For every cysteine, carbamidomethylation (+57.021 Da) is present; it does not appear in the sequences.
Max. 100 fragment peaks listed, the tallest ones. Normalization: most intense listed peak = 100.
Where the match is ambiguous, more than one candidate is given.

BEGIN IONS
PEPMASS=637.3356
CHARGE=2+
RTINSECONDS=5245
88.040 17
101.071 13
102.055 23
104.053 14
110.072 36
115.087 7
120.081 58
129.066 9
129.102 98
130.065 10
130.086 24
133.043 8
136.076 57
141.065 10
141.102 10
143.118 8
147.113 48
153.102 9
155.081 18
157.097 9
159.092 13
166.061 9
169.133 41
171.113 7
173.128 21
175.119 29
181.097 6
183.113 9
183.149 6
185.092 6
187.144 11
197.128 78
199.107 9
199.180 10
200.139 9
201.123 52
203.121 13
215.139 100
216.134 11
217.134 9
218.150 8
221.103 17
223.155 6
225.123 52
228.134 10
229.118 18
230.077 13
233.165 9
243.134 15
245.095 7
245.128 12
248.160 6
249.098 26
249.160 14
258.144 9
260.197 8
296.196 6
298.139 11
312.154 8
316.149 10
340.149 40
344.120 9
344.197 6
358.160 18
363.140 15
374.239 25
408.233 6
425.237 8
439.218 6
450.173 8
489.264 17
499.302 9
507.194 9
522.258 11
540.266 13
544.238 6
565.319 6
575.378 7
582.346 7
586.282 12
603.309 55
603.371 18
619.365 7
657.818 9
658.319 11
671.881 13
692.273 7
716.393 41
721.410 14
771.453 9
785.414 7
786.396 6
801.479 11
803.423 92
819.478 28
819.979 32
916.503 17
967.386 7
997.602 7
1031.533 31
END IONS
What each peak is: [(147.113, "y1 +K"), (260.197, "y2 +L"), (374.239, "y3 +N"), (489.264, "y4 +D"), (603.309, "y5 +N"), (716.393, "y6 +I"), (803.423, "y7 +S"), (916.503, "y8 +L"), (1031.533, "y9 +D"), (243.134, "b2 +EL"), (358.160, "b3 +D"), (129.102, "y1-H2O"), (130.086, "y1-NH3"), (586.282, "y5-NH3"), (786.396, "y7-NH3"), (225.123, "b2-H2O"), (340.149, "b3-H2O"), (540.266, "b5-H2O"), (102.055, "a1"), (215.139, "a2"), (298.139, "int(DLS-H2O)"), (316.149, "int(DLS)"), (344.120, "int(NDN)"), (88.040, "D immonium")]
ID: ELDLSINDNLK (0.99)
Modified residues: none | Formula: C54H92N14O21 | Mass error: +0.4 ppm | Bonds covered: 9 of 10 | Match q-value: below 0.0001 | Species: Dicentrarchus labrax | Precursor neutral mass: 1272.657 Da | Order taken from the database: E1-L2

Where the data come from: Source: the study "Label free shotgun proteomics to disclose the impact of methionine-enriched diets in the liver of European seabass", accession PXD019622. Sampled organism(s): Dicentrarchus labrax. The sample: material: liver; time: 85 days of feeding. Proteins were cut into peptides with trypsin. Source instrument: Q Exactive.